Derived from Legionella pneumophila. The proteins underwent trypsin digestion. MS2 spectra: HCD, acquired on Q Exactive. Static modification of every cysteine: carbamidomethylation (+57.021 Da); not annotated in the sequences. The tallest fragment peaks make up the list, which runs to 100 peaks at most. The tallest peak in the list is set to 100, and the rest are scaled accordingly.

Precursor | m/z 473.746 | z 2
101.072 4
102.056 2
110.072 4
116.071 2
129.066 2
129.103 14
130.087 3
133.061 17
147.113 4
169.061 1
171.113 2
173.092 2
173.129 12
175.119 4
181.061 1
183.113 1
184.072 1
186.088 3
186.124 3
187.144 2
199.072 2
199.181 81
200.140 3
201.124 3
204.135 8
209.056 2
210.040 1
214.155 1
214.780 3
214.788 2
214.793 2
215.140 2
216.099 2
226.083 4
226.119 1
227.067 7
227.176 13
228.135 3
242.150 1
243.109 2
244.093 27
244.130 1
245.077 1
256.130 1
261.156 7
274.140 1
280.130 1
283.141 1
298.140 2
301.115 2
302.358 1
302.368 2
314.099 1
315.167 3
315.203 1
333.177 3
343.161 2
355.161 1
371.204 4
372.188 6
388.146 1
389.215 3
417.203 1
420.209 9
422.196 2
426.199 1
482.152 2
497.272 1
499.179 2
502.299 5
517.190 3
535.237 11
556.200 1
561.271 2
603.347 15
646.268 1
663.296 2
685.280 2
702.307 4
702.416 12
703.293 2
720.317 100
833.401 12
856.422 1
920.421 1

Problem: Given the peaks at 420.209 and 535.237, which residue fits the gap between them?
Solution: Observed difference: 115.028. Matching residue: aspartate (D). Residue mass: 115.027.

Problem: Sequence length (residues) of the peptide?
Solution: Its length is 9 residues.

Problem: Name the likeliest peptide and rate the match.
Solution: LIGQDSEGK
Estimated confidence: very high

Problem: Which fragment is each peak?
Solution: 147.11 y1 +K | 204.14 y2 +G | 333.18 y3 +E | 420.21 y4 +S | 535.24 y5 +D | 663.30 y6 +Q | 720.32 y7 +G | 833.40 y8 +I | 417.20 y8++ | 227.18 b2 +LI | 129.10 y1-H2O | 130.09 y1-NH3 | 186.12 y2-H2O | 315.17 y3-H2O | 646.27 y6-NH3 | 702.31 y7-H2O | 703.29 y7-NH3 | 199.18 a2 | 171.11 internal IG | 186.09 internal GQ | 216.10 internal QD-CO | 244.09 internal QD | 301.12 internal GQD | 388.15 internal GQDS | 101.07 Q immonium | 102.06 E immonium